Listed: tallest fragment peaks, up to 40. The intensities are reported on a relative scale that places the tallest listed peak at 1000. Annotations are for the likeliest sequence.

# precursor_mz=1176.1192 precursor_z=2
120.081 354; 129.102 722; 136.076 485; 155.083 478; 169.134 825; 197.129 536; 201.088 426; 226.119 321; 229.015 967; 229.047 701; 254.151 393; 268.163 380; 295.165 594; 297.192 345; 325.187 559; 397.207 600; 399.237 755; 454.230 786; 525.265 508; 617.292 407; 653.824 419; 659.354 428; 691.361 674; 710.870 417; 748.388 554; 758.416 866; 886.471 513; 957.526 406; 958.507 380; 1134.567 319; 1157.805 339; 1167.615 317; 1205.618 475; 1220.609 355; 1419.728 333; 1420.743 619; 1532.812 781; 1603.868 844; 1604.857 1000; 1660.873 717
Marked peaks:
ion	m/z
y2 +YL	295.165
y6	691.361
y7 +G	748.388
b5	399.237
b7 +PY	659.354
b8 +V	758.416
b9 +Q	886.471
b10 +A	957.526
b13++ +FDS	653.824
b14 +L	1419.728
b15 +L	1532.812
b16 +A	1603.868
b17 +G	1660.873
prec-NH3++	1167.615
int(GP)	155.083
int(PV-CO)	169.134
int(PV)	197.129
int(AE)	201.088
int(AGP)	226.119
int(GPV)	254.151
int(PVA)	268.163
int(AGPV)	325.187
int(PVAE)	397.207
imm F	120.081
imm Y	136.076
b16 M+1	1604.857
Proposed sequence: KAGAAPYVQAFDSLLAGPVAEYL
Confidence: 99%
Formula: C110H167N25O32; Share of listed intensity explained: 66%; Backbone bonds with an ion: 11 of 22; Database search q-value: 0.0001; Protein: Adenylyl cyclase-associated protein 1 (CAP1, Q01518); Species: Homo sapiens; Observed mass: 2350.224 Da; Order not fixed by the main ion series: K1-A5, P6-Y7, F11-S13, P18-E21, Y22-L23

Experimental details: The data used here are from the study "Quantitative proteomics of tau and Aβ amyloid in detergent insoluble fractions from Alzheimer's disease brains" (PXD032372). Sample from Homo sapiens. The sample: material: frontal cortex; clinical group: Alzheimer's disease. Proteolytic enzyme: Lys-N. The mass spectrometer used was Orbitrap Eclipse, with HCD as the fragmentation method.